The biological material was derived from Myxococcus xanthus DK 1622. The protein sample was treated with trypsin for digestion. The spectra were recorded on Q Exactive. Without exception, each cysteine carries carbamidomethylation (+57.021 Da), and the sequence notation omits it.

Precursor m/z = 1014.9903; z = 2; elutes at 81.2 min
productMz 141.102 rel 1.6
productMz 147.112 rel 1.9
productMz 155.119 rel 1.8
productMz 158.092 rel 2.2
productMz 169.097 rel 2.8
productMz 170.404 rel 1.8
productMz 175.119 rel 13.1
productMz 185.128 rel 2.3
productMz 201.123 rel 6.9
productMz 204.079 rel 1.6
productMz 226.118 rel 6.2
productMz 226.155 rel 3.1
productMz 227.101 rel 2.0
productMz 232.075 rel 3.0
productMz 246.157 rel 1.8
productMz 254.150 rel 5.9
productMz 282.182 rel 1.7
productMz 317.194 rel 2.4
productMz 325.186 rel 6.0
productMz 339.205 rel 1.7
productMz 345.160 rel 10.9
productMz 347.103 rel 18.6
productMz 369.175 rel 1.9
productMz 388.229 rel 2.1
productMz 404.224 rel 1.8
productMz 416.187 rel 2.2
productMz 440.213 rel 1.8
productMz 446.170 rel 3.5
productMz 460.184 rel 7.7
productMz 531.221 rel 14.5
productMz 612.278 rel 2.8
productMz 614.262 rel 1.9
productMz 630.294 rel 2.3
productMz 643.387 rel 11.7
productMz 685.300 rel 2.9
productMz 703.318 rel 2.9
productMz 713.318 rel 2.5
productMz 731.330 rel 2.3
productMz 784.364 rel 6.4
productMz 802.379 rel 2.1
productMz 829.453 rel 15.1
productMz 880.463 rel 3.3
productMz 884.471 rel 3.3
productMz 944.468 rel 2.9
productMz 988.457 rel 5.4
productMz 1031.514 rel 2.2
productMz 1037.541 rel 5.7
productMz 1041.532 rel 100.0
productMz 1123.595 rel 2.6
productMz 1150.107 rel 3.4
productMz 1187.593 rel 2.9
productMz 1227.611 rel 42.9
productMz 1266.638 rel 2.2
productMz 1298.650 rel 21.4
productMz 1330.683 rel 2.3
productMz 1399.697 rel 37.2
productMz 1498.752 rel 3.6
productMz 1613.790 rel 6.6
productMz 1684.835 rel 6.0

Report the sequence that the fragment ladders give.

The precursor ion at m/z 1014.9903 carries charge 2+, so its neutral mass is 2027.966 Da.

y series, read from the C-terminus, starting from water plus a proton (19.018):
y1 175.119: +156.101 = R
y2 246.157: +71.038 = A
y3 317.194: +71.037 = A
y4 388.229: +71.035 = A
y? 643.387: +255.158 = a gap, perhaps R + V
y? 829.453: +186.066 = a gap, perhaps W, or A + D, or E + G
y? 944.468: +115.015 = D
y? 1041.532: +97.064 = P
y? 1227.611: +186.079 = W
y? 1298.650: +71.039 = A
y? 1399.697: +101.047 = T
y? 1498.752: +99.055 = V
y? 1613.790: +115.038 = D
y? 1684.835: +71.045 = A
Between the last y ion and the whole peptide (MH+): 344.14 = a gap that this step does not resolve

The b series goes from the N-terminus, and its starting value is a proton (1.007):
b2 185.128: +184.121 = a gap, perhaps A + L/I
b3 345.160: +160.032 = C(+57.02)
b? 531.221: +186.061 = a gap, perhaps W, or A + D, or E + G
b? 630.294: +99.073 = V
b? 731.330: +101.036 = T
b? 802.379: +71.049 = A
b? 988.457: +186.078 = W

These singly charged ions give only part of the sequence: [184.121]CADVTAWPD[186.066][255.158]AAAR.

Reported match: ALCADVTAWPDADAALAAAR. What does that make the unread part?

184.121 Da is AL, whose residues add up to 184.121.
186.066 Da is AD, whose residues add up to 186.064.
255.158 Da is AAL, whose residues add up to 255.158.
The whole peptide comes to 2027.973 Da, against 2027.966 measured.

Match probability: 99%
Fragment annotation: 158.092: y1-17, 175.119: y1, 185.128: b2, 201.123: int VT, 204.079: int CA-28, 232.075: int CA, 246.157: y2, 317.194: y3, 345.160: b3, 347.103: int CAD, 388.229: y4, 446.170: int CADV, 460.184: int LCAD, 531.221: b5, 612.278: b6-18, 630.294: b6, 643.387: y7, 713.318: b7-18, 731.330: b7, 784.364: b8-18, 802.379: b8, 829.453: y9, 944.468: y10, 988.457: b9, 1041.532: y11, 1227.611: y12, 1298.650: y13, 1399.697: y14, 1498.752: y15, 1613.790: y16, 1684.835: y17